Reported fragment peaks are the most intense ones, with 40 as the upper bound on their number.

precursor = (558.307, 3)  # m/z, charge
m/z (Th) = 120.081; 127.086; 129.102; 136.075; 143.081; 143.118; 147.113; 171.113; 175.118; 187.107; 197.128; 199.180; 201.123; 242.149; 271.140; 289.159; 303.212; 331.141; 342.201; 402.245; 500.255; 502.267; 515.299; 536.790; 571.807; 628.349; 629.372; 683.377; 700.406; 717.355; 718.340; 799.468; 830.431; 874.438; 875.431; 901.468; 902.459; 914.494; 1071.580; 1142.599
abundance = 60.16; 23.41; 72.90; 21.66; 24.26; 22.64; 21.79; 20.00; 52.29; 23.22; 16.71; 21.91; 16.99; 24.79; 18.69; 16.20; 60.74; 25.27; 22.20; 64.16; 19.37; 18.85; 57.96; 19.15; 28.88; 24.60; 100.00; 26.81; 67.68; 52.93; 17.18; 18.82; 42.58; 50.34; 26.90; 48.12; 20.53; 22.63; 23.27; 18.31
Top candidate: AAQFLAGLAISDPDKR
Chance of being right: 99%
Modified residues: none
Chemical formula: C74H121N21O23
Monoisotopic mass: 1671.8944 Da
Bond coverage: 11 of 15
Species: Bacillus atrophaeus
Peak labels: 120.08 = imm(F), 143.08 = b2+, 175.12 = y1+, 242.15 = int. LAG, 271.14 = b3+, 303.21 = y2+, 515.30 = y4+, 571.81 = y11++, 628.35 = y12++, 717.36 = y6+, 830.43 = y7+, 901.47 = y8+, 1071.58 = y10+, 1142.60 = y11+
Probably mixed in: MKEIASVDVANLINR [z=3] - 289.16 = y2+, 402.25 = y3+, 502.27 = b4+, 629.37 = y5+, 700.41 = y6+

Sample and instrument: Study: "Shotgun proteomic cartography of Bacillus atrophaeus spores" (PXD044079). Sample from Bacillus atrophaeus ATCC 9372. Spore proteins briefly migrated on SDS-PAGE, excised as a single band, trypsin digested, and analysed by LC-MS/MS on a Q Exactive HF. Sample conditions: strain: ATCC 9372; material: spores; extract: SDS-PAGE single band, trypsin digest. Digestion: trypsin. Mass spectrometer: Q Exactive HF.